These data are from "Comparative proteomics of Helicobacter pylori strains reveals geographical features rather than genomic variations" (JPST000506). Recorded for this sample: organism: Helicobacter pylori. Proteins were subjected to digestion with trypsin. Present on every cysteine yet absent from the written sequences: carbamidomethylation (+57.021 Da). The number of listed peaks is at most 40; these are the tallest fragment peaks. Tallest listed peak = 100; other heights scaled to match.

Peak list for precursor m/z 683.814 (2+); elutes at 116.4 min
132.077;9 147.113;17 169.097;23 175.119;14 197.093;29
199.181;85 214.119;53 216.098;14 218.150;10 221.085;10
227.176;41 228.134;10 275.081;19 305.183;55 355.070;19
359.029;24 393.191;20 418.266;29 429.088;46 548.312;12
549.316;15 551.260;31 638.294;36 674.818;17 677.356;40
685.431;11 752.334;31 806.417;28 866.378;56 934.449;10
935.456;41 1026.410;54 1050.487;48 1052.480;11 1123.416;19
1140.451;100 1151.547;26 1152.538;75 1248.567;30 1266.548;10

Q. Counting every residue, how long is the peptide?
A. Length: 12 residues.

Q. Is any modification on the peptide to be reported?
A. No modification to report.

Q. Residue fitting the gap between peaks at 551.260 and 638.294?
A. The gap is 87.034, which matches serine (S), residue mass 87.032.

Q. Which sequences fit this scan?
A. {"ILNCNNSGTSMR": "99%"}

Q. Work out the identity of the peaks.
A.
| m/z | ion |
|---|---|
| 175.119 | y1 |
| 199.181 | a2 |
| 227.176 | b2 |
| 228.134 | int LN |
| 275.081 | int NC |
| 393.191 | y3 |
| 551.260 | y5 |
| 638.294 | y6 |
| 752.334 | y7 |
| 866.378 | y8 |
| 1026.410 | y9 |
| 1123.416 | y10-17 |
| 1140.451 | y10 |

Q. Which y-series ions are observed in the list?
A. y1, y3, y5, y6, y7, y8, y9 and y10.